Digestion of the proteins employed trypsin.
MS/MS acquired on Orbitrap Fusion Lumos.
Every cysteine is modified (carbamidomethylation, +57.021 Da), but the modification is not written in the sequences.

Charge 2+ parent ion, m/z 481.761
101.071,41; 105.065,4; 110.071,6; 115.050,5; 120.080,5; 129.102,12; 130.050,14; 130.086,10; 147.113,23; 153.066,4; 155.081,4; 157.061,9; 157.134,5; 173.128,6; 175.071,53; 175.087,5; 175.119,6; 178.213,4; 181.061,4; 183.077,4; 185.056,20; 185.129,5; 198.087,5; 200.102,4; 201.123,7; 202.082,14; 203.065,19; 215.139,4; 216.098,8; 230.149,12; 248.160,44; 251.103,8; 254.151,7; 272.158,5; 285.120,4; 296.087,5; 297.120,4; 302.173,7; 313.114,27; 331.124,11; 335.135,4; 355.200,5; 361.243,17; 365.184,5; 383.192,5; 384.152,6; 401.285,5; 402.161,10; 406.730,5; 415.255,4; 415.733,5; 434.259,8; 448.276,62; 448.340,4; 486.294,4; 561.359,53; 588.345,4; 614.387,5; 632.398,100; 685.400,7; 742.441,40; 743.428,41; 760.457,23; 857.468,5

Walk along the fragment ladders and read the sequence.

In neutral form, the 2+ precursor at m/z 481.761 has a mass of 961.507 Da.

From the C-terminus, the y series, with water plus one proton (19.018) as its origin:
y1 147.113: +128.095 = K
y2 248.160: +101.047 = T
y3 361.243: +113.083 = L/I
y4 448.276: +87.033 = S
y5 561.359: +113.083 = L/I
y6 632.398: +71.039 = A
y7 760.457: +128.059 = Q
Final y -> MH+: 202.06 = tentatively A + M, or D + S, order unknown

b series from the N-terminal end, starting value H+ (1.007):
b2 203.065: +202.058 = tentatively A + M, or D + S, order unknown
b3 331.124: +128.059 = Q
b4 402.161: +71.037 = A

So far the sequence reads {202.058}QALSLTK, with masses in place of the unread parts. L = Leu or Ile.

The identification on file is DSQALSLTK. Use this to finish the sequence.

Gap 202.058 -> DS (202.059)
Whole peptide: calculated 961.508 Da, measured 961.507.

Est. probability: 99%
Annotation: imm. Q at 101.07 | y1-H2O at 129.10 | y1-NH3 at 130.09 | y1 at 147.11 | internal-AL-CO at 157.13 | internal-LS-CO at 173.13 | a2 at 175.07 | b2-H2O at 185.06 | internal-AL at 185.13 | internal-SQ-H2O at 198.09 | internal-QA at 200.10 | internal-LS at 201.12 | b2 at 203.07 | internal-LT at 215.14 | internal-SQ at 216.10 | y2-H2O at 230.15 | y2 at 248.16 | internal-ALS-H2O at 254.15 | internal-ALS at 272.16 | internal-SLT at 302.17 | b3-H2O at 313.11 | b3 at 331.12 | y3 at 361.24 | b4-H2O at 384.15 | b4 at 402.16 | internal-LSLT at 415.26 | y8-NH3²⁺ at 415.73 | y4 at 448.28 | y5 at 561.36 | y6-H2O at 614.39 | y6 at 632.40 | y7-H2O at 742.44 | y7-NH3 at 743.43 | y7 at 760.46